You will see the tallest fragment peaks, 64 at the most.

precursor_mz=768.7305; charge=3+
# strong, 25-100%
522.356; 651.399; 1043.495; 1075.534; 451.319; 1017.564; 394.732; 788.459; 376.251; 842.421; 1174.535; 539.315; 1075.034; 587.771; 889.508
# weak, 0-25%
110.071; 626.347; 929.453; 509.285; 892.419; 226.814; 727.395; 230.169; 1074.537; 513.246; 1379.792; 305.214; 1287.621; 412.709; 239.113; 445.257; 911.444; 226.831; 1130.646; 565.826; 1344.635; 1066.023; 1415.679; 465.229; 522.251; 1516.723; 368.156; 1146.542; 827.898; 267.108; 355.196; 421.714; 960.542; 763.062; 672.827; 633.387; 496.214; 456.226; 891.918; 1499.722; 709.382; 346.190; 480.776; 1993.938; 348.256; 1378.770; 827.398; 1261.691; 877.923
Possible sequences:
- [TMTpro]-AYSTDSNMLGATHEAK[TMTpro], 0.99
PTMs: a TMTpro tag on the N-terminus and a TMTpro tag on K16; Formula: C86[13C]14H160N22[15N]4O33S; Calculated monoisotopic mass: 2303.1713 Da; Share of listed intensity explained: 73%; Precursor neutral mass: 2303.170 Da; Order not shown by the fragments: none
Peaks accounted for:
110.071  imm. H
239.113  internal TH
267.108  internal HE
305.214  intact tag
348.256  a1
368.156  internal THE
376.251  b1
394.732  y4++
445.257  y5++
451.319  y1
480.776  y6++
509.285  y7++
522.356  y2
539.315  b2
565.826  y8++
626.347  b3
633.387  y3-H2O
651.399  y3
709.382  b4-H2O
727.395  b4
763.062  p-NH3+++
788.459  y4
827.398  b13++
827.898  b13++ 13C
842.421  b5
889.508  y5
891.918  b14++
911.444  b6-H2O
929.453  b6
960.542  y6
1017.564  y7
1043.495  b7
1130.646  y8
1146.542  a8
1174.535  b8
1261.691  y9
1287.621  b9
1344.635  b10
1415.679  b11
1516.723  b12

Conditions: The proteins underwent trypsin digestion. Instrument of acquisition: Orbitrap Fusion Lumos.